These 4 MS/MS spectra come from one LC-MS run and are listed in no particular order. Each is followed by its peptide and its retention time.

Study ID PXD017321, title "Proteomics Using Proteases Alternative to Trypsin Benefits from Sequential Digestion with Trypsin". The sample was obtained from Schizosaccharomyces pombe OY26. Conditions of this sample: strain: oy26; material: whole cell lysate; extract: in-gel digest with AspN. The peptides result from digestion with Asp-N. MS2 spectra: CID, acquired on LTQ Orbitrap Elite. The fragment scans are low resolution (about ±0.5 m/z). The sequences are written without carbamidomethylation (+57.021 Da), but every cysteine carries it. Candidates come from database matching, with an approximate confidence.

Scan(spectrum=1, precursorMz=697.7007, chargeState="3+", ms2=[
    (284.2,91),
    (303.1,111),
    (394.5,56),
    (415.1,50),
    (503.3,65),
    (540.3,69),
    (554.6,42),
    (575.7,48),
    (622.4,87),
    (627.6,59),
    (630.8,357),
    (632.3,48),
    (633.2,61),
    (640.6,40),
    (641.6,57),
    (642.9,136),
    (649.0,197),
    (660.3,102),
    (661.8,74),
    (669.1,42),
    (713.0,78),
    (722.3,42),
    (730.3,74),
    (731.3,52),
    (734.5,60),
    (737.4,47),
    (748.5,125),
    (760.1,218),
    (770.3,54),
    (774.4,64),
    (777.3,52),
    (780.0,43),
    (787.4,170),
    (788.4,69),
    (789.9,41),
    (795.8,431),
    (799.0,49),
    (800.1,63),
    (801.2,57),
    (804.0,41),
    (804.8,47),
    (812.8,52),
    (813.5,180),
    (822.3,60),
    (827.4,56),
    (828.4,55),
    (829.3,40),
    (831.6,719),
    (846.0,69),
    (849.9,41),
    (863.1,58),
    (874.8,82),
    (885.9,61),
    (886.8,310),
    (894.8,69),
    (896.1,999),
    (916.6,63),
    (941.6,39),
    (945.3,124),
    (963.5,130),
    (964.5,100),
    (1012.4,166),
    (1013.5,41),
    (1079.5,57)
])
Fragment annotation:
303.1: y2
503.3: y4
540.3: y9 2+
575.7: y10 2+
632.3: y11 2+
642.9: b18 3+
730.3: y6
760.1: y13 2+
787.4: y7
788.4: y7 isotope
795.8: y14 2+
916.6: y8
941.6: b9
945.3: y17 2+
963.5: b18 2+
1012.4: b10
1013.5: b10 isotope
1079.5: y9
Sequence: DSVEAAVRLAYEGVKTVHF
Match probability: 99%
RT: 102.1 min

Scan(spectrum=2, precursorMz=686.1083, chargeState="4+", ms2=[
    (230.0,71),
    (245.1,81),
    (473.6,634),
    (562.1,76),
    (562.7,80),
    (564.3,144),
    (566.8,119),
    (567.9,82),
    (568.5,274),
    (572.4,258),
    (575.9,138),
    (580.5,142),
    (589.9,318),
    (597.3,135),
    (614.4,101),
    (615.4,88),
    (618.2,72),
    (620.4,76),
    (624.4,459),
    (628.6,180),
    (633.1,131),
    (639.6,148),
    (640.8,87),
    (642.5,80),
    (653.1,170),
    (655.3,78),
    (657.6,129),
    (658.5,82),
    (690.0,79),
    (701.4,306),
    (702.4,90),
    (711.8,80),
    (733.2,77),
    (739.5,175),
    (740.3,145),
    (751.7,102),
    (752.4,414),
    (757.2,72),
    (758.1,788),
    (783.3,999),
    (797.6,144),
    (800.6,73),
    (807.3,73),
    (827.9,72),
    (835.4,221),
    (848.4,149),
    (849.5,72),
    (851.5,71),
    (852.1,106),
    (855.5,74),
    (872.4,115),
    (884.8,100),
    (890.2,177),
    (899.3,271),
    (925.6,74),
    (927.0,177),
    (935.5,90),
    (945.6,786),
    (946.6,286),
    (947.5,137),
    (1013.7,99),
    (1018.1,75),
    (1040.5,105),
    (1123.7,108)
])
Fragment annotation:
230.0: b2
473.6: y8 2+
572.4: y5
624.4: y17 3+
633.1: b11 2+
690.0: y12 2+
701.4: y6
702.4: y6 isotope
733.2: b13 2+
739.5: y13 2+
758.1: y20 3+
783.3: y14 2+
797.6: b14-H2O 2+
800.6: y21 3+
848.4: y7
849.5: y7 isotope
851.5: y15 2+
855.5: b7-NH3
872.4: b7
890.2: b16-H2O 2+
899.3: b16 2+
935.5: y17 2+
945.6: y8
946.6: y8 isotope
1040.5: b9
Sequence: DNLKHTYPAHSVTFGKPFEVNRLA
Match probability: 99%
RT: 67.5 min

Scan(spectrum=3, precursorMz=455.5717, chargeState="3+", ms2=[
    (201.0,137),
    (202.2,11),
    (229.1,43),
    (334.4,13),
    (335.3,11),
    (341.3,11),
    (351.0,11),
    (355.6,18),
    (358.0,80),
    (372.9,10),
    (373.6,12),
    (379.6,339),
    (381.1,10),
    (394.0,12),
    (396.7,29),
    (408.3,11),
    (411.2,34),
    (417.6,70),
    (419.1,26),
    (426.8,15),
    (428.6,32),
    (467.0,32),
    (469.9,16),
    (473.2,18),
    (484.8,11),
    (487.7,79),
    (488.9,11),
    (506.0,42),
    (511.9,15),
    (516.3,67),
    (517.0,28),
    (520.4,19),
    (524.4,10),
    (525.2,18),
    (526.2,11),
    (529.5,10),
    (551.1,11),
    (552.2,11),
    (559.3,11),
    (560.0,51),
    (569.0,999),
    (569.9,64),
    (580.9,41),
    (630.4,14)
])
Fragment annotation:
201.0: a2
229.1: b2
379.6: y10 3+
569.0: y10 2+
580.9: b10 2+
Sequence: DIPTKSMHLHVS
Match probability: 99%
RT: 54.4 min

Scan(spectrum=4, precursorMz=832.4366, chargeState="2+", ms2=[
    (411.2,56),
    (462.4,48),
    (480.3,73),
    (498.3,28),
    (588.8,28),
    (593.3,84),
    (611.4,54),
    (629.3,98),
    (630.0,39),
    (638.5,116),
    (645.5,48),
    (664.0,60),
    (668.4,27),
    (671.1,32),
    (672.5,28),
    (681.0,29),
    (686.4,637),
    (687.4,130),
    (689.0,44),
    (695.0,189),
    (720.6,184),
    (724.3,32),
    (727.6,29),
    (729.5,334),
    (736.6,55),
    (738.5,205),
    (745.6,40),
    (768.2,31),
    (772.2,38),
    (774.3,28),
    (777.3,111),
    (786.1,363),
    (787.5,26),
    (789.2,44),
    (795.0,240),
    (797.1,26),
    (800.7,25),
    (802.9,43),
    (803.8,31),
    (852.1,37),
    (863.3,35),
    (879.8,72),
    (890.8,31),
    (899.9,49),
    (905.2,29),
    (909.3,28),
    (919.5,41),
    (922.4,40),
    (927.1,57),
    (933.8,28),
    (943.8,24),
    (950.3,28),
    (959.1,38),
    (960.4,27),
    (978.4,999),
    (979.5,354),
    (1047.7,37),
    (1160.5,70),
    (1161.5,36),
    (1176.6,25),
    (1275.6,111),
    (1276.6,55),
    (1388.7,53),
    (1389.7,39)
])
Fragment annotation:
480.3: a4
629.3: b11-H2O 2+
638.5: b11 2+
668.4: y7-H2O
686.4: y7
687.4: y7 isotope
695.0: b12 2+
724.3: y13 2+
729.5: b13-H2O 2+
738.5: b13 2+
786.1: b14-H2O 2+
795.0: b14 2+
960.4: b8-H2O
978.4: b8
979.5: b8 isotope
1176.6: b10
1275.6: b11
1276.6: b11 isotope
1388.7: b12
1389.7: b12 isotope
Sequence: DTYQRTNVPTVLSLG
Match probability: 99%
RT: 90.5 min